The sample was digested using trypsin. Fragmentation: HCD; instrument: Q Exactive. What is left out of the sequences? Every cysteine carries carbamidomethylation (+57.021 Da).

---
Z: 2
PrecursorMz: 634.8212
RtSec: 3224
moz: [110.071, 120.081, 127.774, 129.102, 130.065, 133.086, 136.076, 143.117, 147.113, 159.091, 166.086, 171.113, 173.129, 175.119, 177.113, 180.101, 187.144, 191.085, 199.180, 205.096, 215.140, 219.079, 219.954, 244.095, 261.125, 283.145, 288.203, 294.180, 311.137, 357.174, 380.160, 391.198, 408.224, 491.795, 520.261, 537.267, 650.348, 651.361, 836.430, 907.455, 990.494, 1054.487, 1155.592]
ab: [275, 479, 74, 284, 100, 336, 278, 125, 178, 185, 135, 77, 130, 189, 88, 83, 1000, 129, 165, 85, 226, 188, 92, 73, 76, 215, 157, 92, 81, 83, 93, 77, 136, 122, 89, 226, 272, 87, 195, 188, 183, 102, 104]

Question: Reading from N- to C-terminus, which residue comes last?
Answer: Lysine (K)

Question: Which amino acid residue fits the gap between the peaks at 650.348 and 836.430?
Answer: The peaks are 186.082 apart, matching tryptophan (W) with residue mass 186.079.

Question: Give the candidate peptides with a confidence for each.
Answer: TLM[Oxidation]AWLENFK (0.99)

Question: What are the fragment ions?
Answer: 120.081 (Imm-F), 129.102 (y1-18), 147.113 (y1), 159.091 (Imm-W), 187.144 (a2), 191.085 (internal M[Oxidation]A-28), 215.140 (b2), 219.079 (internal M[Oxidation]A), 261.125 (internal LM[Oxidation]), 294.180 (y2), 357.174 (internal LEN), 391.198 (y3-17), 408.224 (y3), 537.267 (y4), 650.348 (y5), 836.430 (y6)

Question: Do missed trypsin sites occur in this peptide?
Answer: Missed cleavages: none.

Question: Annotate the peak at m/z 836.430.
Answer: For m/z 836.430, the assignment is y6: the last 6 residues (WLENFK), charge 1+.